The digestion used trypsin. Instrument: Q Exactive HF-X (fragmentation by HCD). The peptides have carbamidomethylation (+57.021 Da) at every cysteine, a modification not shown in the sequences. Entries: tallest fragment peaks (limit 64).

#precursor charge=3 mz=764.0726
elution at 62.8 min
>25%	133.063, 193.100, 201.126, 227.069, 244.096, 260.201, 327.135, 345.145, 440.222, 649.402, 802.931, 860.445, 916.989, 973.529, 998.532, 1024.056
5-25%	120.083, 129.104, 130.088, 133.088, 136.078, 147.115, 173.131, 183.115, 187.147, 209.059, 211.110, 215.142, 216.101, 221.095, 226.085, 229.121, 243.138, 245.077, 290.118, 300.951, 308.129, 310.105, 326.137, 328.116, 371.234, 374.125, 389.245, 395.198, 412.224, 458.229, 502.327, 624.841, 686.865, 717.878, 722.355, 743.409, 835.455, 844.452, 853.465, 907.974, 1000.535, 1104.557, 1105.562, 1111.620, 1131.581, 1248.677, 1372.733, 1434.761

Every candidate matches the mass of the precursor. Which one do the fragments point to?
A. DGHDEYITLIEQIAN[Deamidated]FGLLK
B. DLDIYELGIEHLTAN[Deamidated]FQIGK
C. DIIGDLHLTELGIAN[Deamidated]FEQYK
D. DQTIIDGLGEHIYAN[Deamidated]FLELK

D, which is DQTIIDGLGEHIYAN[Deamidated]FLELK. b and y ions with a match: 3 for A, 2 for B, 2 for C and 18 for D.

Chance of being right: 98%
Interpreted peaks:
120.08 → imm. F
129.10 → y1-H2O
130.09 → y1-NH3
136.08 → imm. Y
147.12 → y1
187.15 → internal TI-CO
201.13 → internal ID-CO
215.14 → internal TI
216.10 → a2
226.09 → b2-H2O
227.07 → b2-NH3
229.12 → internal ID
243.14 → internal LE
244.10 → b2
260.20 → y2
327.14 → b3-H2O
328.12 → b3-NH3
345.15 → b3
371.23 → y3-H2O
389.25 → y3
440.22 → b4-H2O
458.23 → b4
502.33 → y4
624.84 → y10++
649.40 → y5
717.88 → y12++
802.93 → y14++
860.45 → y15++
916.99 → y16++
973.53 → y17++
998.53 → y8
1024.06 → y18++
1111.62 → y9
1248.68 → y10